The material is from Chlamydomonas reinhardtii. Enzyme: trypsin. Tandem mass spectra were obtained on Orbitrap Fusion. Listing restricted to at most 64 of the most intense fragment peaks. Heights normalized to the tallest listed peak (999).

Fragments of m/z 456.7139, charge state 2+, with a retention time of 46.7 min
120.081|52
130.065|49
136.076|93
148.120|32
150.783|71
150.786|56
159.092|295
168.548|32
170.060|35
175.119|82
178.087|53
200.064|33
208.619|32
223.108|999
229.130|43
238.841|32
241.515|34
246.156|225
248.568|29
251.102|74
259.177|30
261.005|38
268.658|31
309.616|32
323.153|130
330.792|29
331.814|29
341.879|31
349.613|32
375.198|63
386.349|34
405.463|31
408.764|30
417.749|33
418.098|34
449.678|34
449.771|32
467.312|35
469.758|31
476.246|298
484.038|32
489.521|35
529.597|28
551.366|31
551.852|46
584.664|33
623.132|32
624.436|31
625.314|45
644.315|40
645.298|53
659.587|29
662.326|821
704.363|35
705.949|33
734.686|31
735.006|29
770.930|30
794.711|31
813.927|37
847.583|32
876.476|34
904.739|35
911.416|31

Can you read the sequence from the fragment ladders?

For precursor m/z 456.7139 and charge 2+: neutral mass 911.413 Da.

y fragments, read from the C-terminus, starting with one water and one proton (19.018):
y1 175.119: +156.101 = R
y2 246.156: +71.037 = A
y3 375.198: +129.042 = E
y4 476.246: +101.048 = T
y5 662.326: +186.080 = W
End of the y ladder to MH+: 250.09 = perhaps C + F, or S + Y (order unknown)

These steps get as far as [gap 250.09]WTEAR, leaving the gaps open.

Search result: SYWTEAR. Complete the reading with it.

250.09: SY, 250.095 by calculation
Peptide mass: 911.414 Da (calculated).

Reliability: 0.99
Fragment assignments: a2 (223.108), y5 (662.326), y4 (476.246), immonium W (159.092), y2 (246.156), y5-NH3++ (323.153), immonium Y (136.076), y1 (175.119), b2 (251.102), y3 (375.198), y5-NH3 (645.298), y2-NH3 (229.130), y5-H2O (644.315)